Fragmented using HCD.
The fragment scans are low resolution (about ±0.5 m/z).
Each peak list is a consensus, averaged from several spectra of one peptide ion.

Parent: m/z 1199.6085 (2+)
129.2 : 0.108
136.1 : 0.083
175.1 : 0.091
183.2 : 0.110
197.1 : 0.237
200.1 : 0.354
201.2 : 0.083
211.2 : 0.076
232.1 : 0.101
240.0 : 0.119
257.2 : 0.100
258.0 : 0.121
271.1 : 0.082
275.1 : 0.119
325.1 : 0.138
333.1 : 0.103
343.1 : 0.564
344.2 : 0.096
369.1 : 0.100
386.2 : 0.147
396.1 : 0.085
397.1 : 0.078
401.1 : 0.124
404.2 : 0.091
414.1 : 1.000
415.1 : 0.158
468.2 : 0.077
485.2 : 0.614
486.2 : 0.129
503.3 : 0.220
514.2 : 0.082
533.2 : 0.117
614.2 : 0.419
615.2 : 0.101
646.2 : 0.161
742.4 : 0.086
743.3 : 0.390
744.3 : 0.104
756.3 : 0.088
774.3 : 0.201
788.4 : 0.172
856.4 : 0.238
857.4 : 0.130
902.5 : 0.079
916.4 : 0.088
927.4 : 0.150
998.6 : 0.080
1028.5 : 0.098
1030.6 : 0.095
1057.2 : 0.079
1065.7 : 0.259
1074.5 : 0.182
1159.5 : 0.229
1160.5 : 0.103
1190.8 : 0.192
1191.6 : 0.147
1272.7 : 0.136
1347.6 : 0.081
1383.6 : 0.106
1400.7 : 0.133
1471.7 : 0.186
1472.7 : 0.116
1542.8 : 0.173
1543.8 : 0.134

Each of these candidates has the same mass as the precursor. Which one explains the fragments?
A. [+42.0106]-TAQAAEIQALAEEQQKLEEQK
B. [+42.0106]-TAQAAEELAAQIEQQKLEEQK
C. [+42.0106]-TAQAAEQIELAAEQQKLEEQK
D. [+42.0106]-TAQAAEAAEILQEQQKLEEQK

B. b and y ions matched to peaks: 15 for A, 21 for B, 15 for C and 17 for D.

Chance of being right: 99%
Ion assignments: b2-H2O = 197.1, y2-H2O = 257.2, y2-NH3 = 258.0, y2 = 275.1, b3-H2O = 325.1, b3 = 343.1, a4 or y3-H2O = 386.2, b4-H2O = 396.1, y3 = 404.2, b4 = 414.1, b4 isotope = 415.1, b5-NH3 = 468.2, b5 = 485.2, b5 isotope = 486.2, y4 = 533.2, b6 = 614.2, b6 isotope = 615.2, y5 = 646.2, b7 = 743.3, b7 isotope = 744.3, y6-H2O = 756.3, y6 = 774.3, b8 = 856.4, b8 isotope = 857.4, y7 = 902.5, b9 = 927.4, y18++ = 1028.5, y8 = 1030.6, y9 = 1159.5, y9 isotope = 1160.5, p-H2O++ = 1190.8, y10 = 1272.7, y11-NH3 = 1383.6, y11 = 1400.7, y12 = 1471.7, y12 isotope = 1472.7, y13 = 1542.8, y13 isotope = 1543.8